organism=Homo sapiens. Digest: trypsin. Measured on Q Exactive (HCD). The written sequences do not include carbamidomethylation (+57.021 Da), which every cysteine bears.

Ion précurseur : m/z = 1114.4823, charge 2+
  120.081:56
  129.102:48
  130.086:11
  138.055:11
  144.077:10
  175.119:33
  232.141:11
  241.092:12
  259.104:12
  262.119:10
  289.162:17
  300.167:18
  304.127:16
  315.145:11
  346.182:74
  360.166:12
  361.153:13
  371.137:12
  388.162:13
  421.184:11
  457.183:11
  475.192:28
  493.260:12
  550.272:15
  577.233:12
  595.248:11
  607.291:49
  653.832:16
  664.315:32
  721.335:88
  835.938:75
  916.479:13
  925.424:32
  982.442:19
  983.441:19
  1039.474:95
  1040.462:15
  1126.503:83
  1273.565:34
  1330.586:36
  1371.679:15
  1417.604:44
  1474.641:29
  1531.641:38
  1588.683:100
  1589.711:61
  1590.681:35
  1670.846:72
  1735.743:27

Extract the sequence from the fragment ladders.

The 2+ precursor ion, m/z 1114.4823, has neutral mass 2226.950 Da.

y series, reading in from the C-terminus, initial value water plus a proton (19.018):
y1 175.119: +156.101 = R
y2 232.141: +57.022 = G
y3 289.162: +57.021 = G
y4 346.182: +57.020 = G
y5 493.260: +147.078 = F
y6 550.272: +57.012 = G
y7 607.291: +57.019 = G
y8 664.315: +57.024 = G
y9 721.335: +57.020 = G
y11 925.424: +204.089 = maybe F + G; order not shown
y12 982.442: +57.018 = G
y13 1039.474: +57.032 = G
y14 1126.503: +87.029 = S
y15 1273.565: +147.062 = F
y16 1330.586: +57.021 = G
y17 1417.604: +87.018 = S
y18 1474.641: +57.037 = G
y(n) 1588.683: +114.042 = maybe N, or G + G
From the end of the y ladder to the whole peptide (MH+): 639.27 = a stretch that the mass alone does not identify

What the steps support is [gap 639.27][gap 114.042]GSGFSGG[gap 204.089]GGGGFGGGR; they leave the rest open.

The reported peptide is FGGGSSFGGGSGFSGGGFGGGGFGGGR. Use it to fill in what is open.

FGGGSSF weighs 639.265, for the gap of 639.27.
GG weighs 114.043, for the gap of 114.042.
GF weighs 204.090, for the gap of 204.089.
Calculated mass 2226.947 Da; observed 2226.950 Da.

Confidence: 99%
Fragment matches: Imm-F (120.081); y1 (175.119); y2 (232.141); internal-GGGS (259.104); b3 (262.119); y3 (289.162); y4 (346.182); b5-H2O (388.162); b6-H2O (475.192); y5 (493.260); y6 (550.272); y7 (607.291); y8 (664.315); y9 (721.335); y11 (925.424); y12 (982.442); y12 isotope (983.441); y13 (1039.474); y14 (1126.503); y15 (1273.565); y16 (1330.586); y17 (1417.604); y18 (1474.641); y19 (1531.641); y20 (1588.683); b22 (1735.743)